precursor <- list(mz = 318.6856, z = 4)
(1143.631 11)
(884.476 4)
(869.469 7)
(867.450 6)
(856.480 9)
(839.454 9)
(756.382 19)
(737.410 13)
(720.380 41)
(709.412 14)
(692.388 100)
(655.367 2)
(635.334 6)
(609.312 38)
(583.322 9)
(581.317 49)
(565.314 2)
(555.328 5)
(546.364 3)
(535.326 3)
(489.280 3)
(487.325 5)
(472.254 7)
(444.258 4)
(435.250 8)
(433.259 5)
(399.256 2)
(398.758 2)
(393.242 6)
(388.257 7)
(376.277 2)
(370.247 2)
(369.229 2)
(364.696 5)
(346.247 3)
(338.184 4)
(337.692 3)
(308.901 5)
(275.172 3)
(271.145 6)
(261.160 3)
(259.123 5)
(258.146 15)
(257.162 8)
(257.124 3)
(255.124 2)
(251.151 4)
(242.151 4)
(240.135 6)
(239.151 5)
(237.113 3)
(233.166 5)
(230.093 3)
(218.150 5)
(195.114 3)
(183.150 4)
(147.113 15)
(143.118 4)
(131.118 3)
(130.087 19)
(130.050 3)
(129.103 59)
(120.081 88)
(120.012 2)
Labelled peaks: no ion series assigned
What it could be: no peptide assigned
Observed mass: 1270.713 Da

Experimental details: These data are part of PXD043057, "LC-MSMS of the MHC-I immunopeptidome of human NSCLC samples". The analysed material came from Homo sapiens. Digestion: none; peptides measured without protease treatment. Recorded on orbitrap.